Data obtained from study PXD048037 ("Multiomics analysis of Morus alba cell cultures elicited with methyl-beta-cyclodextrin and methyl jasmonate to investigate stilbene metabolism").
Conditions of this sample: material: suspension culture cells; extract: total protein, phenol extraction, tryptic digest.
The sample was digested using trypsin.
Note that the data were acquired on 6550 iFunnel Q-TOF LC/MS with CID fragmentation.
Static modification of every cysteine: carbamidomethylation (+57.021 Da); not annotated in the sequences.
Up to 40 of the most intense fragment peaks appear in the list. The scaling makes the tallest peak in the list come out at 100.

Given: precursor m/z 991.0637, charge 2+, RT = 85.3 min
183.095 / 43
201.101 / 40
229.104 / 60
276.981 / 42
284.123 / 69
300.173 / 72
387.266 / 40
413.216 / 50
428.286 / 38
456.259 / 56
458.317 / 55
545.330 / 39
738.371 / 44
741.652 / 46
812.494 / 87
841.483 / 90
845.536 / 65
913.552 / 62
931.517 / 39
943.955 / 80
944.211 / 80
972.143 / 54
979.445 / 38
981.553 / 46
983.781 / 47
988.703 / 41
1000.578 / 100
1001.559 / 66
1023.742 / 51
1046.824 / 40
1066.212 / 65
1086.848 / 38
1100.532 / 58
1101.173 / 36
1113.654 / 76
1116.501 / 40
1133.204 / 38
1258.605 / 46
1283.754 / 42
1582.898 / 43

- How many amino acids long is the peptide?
  Its length is 19 residues.

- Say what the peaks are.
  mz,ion
387.266,y3 +VIR
458.317,y4 +A
545.330,y5 +S
812.494,y8 +PAV
913.552,y9 +T
1000.578,y10 +S
1113.654,y11 +L
1283.754,y13 +GL
1582.898,y16 +GQN
841.483,y17++ +V
300.173,b2 +IW
456.259,b4 +VG
981.553,b9
738.371,b7-NH3
413.216,internal QNGL

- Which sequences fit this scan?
  IWVGQNGLLSTPAVSAVIR (prob. 0.99)

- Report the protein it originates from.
  phosphoglucomutase (alpha-D-glucose-1,6-bisphosphate-dependent) (L484_011993, W9RGV2, Morus notabilis), residues 87 to 105.